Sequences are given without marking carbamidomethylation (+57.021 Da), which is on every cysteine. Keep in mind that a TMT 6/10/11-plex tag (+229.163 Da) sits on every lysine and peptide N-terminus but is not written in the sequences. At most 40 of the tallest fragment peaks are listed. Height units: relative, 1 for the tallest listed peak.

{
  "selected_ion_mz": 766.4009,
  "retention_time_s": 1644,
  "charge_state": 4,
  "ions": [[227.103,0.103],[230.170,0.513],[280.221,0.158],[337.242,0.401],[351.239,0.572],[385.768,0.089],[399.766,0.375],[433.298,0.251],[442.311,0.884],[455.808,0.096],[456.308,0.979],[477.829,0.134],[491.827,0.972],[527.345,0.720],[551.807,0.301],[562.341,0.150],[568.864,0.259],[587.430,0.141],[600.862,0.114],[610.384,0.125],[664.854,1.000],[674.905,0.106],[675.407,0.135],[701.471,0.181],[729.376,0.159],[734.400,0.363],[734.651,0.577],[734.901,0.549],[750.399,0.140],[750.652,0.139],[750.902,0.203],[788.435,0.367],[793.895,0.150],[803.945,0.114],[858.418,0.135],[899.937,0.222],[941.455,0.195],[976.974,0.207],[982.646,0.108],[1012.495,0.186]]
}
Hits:
1. KNPLAAM(+15.99)M(+15.99)EEEPESARPEEGK, probability 99%
PTMs: oxidation on M7 and oxidation on M8 | Calculated monoisotopic mass: 3061.5669 Da
Interpreted peaks:
ion	m/z
internal EP	227.103
whole tag	230.170
b2++	351.239
b3++	399.766
y2	433.298
b4++	456.308
b5++	491.827
b6++	527.345
y8++	551.807
y3	562.341
b1	587.430
b7++	600.862
y10++	664.854
b2	701.471
y11++	729.376
precursor-CH4SO++++	750.399
precursor-CH4SO++++ M+1	750.652
precursor-CH4SO++++ M+2	750.902
y5	788.435
y12++	793.895
y13++	858.418
b5	982.646

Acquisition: The sample is from Mus musculus. Sample details: strain: C57BL/6 background; material: tibialis anterior muscle; health: mixed: healthy and Duchenne muscular dystrophy models; time: 80 weeks of age; multiplexed genotypes: wild type, mdx, mdx52 (3 mice each); fraction: IEF fraction 58. Digestion protease: trypsin. Tandem mass spectra were obtained on Q Exactive by means of HCD fragmentation.